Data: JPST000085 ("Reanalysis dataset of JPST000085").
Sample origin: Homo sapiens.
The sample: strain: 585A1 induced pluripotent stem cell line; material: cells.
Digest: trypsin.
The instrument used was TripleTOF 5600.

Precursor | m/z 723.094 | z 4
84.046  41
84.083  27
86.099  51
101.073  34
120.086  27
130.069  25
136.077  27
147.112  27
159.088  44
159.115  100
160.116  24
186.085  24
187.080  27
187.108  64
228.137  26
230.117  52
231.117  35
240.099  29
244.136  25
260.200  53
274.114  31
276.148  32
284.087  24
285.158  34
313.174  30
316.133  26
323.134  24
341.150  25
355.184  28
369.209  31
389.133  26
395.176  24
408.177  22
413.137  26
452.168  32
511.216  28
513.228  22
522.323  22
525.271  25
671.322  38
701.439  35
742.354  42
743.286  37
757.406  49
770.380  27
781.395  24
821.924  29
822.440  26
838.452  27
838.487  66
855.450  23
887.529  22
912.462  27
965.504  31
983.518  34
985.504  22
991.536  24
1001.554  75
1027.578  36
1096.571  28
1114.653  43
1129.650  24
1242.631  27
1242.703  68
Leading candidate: SVGDESWEQTQEGDVGALYHEQLALK
P(correct): 90%
From protein: Small subunit processome component 20 homolog (UTP20, O75691)
Position in protein: 783-808
Protein's organism: Homo sapiens
Fragment matches:
84.046  41 (imm(E-H2O))
84.083  27 (?)
86.099  51 (imm(L/I))
101.073  34 (imm(Q))
120.086  27 (?)
130.069  25 (?)
136.077  27 (imm(Y))
147.112  27 (y1)
159.088  44 (?)
159.115  100 (a2)
160.116  24 (?)
186.085  24 (?)
187.080  27 (?)
187.108  64 (b2)
228.137  26 (int. VGA)
230.117  52 (?)
231.117  35 (?)
240.099  29 (?)
244.136  25 (?)
260.200  53 (y2)
274.114  31 (?)
276.148  32 (?)
284.087  24 (?)
285.158  34 (?)
313.174  30 (?)
316.133  26 (?)
323.134  24 (?)
341.150  25 (b4-H2O)
355.184  28 (?)
369.209  31 (?)
389.133  26 (int. GDES)
395.176  24 (?)
408.177  22 (?)
413.137  26 (?)
452.168  32 (?)
511.216  28 (?)
513.228  22 (?)
522.323  22 (?)
525.271  25 (?)
671.322  38 (?)
701.439  35 (?)
742.354  42 (?)
743.286  37 (b7-H2O)
757.406  49 (y14^2)
770.380  27 (?)
781.395  24 (?)
821.924  29 (y15^2)
822.440  26 (?)
838.452  27 (?)
838.487  66 (y7)
855.450  23 (?)
887.529  22 (?)
912.462  27 (?)
965.504  31 (?)
983.518  34 (y8-H2O)
985.504  22 (?)
991.536  24 (?)
1001.554  75 (y8)
1027.578  36 (?)
1096.571  28 (?)
1114.653  43 (y9)
1129.650  24 (?)
1242.631  27 (?)
1242.703  68 (y11)